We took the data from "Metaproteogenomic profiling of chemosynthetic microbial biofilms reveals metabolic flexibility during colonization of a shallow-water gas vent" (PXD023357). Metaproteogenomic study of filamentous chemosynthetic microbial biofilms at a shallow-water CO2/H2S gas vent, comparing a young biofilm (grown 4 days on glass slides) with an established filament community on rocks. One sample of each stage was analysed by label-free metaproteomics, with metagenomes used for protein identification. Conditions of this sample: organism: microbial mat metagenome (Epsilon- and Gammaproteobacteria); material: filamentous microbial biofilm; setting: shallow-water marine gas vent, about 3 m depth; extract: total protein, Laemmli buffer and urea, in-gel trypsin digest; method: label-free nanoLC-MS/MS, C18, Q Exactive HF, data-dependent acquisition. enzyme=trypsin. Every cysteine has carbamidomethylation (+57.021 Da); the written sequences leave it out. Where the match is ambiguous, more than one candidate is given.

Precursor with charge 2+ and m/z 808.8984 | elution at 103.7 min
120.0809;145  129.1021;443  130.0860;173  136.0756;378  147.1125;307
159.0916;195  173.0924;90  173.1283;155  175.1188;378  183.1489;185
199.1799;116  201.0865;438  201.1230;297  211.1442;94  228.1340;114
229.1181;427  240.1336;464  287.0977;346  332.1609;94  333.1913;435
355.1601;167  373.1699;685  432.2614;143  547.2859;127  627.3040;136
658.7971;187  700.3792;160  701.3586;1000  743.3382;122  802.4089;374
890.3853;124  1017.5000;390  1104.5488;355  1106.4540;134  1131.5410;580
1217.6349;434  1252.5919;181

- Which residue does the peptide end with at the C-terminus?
  The residue is lysine (K).

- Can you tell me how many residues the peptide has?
  Length: 15 residues.

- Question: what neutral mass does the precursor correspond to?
  Using (m/z − 1.00728) × 2, the mass is 1615.782 Da.

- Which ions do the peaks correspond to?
  y1 +K (147.11), y2 +W (333.19), y3 +V (432.26), y4 +N(deam) (547.29), y6 +PG (701.36), y7 +T (802.41), y9 +SQ (1017.50), y10 +N (1131.54), b4 (373.17), y1-18 (129.10), y1-17 (130.09), b4-18 (355.16), internal VE-28 (201.12), internal IN (228.13), internal VE (229.12), Imm-W (159.09)

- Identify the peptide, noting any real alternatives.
  GSVEINSQTPGN(deam)VWK
Match probability: 0.98

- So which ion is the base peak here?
  What appears at m/z 701.3586 is y6, namely the last 6 residues (PGNVWK), charge 1+.

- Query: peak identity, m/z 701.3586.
  The ion y6 accounts for m/z 701.3586: the last 6 residues (PGNVWK), charge 1+.